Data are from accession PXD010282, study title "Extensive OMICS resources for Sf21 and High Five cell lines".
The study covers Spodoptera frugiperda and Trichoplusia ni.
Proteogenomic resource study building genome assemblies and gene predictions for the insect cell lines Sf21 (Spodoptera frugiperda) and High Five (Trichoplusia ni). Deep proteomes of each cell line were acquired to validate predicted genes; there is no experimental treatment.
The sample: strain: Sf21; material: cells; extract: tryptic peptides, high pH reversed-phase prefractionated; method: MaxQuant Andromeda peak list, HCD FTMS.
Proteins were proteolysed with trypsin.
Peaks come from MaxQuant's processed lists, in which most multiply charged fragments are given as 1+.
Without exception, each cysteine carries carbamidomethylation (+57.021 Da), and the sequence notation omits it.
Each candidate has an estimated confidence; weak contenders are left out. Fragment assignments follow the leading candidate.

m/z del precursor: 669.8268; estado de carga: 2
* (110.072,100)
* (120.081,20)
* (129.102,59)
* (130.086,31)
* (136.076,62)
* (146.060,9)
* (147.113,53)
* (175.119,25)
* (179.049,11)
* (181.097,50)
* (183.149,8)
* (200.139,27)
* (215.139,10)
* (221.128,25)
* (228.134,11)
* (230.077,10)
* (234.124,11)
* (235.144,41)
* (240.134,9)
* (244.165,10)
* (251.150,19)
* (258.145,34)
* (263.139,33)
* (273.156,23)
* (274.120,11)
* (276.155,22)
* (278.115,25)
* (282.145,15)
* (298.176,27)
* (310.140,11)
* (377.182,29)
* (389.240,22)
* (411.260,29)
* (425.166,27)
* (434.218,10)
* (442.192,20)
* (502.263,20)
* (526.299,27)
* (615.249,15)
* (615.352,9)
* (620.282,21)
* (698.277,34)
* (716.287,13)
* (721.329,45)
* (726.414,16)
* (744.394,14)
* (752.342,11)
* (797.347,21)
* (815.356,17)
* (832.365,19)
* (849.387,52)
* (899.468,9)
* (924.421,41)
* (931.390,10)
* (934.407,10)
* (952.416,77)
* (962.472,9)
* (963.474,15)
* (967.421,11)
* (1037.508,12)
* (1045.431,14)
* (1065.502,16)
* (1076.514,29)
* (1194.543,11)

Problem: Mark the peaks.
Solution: imm. Y at 136.076, y7 at 849.387, y6 at 721.329, a2 at 235.144, b2 at 263.139, y9 at 1076.514, b3 at 377.182, y1 at 175.119, y5 at 620.282, y7-NH3 at 832.365, y3 at 434.218, y8 at 962.472

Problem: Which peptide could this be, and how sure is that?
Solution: VYNIQTGECVR
Probability correct: 99%

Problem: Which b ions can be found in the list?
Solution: b2 and b3.

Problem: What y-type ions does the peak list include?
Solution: y1, y3, y5, y6, y7, y8 and y9.

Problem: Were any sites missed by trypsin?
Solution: There are none.